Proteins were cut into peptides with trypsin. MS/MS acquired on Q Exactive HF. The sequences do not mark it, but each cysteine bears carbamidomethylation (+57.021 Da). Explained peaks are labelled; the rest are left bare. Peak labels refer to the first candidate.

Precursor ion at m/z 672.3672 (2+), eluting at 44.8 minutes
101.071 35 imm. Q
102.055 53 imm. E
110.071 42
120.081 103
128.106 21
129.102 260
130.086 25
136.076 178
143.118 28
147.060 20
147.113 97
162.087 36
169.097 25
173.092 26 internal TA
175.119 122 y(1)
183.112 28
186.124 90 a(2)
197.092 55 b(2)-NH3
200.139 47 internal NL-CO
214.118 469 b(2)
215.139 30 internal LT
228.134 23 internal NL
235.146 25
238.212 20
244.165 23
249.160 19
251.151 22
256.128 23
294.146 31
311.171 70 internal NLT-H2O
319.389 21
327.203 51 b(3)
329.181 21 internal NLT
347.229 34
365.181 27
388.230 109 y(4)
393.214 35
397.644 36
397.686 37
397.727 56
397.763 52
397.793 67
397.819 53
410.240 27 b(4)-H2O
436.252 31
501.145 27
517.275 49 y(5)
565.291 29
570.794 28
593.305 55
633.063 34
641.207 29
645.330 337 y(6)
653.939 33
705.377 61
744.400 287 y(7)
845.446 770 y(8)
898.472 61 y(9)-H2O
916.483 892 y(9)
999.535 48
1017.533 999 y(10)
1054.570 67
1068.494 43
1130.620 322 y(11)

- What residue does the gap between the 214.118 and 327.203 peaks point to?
  Gap of 113.085 observed, consistent with residue mass 113.084 for leucine or isoleucine (L/I).

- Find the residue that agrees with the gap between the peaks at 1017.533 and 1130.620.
  With a residue mass of 113.084, leucine or isoleucine (L/I) matches the gap of 113.087.

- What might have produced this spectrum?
  VNLTATVQEAAAR, near certain

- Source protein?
  RuvB-like helicase (A0A3Q0KM13), residues 2 to 14.

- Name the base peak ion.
  For m/z 1017.533, the assignment is y(10): the last 10 residues (TATVQEAAAR), charge 1+.

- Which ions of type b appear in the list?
  b2 and b3.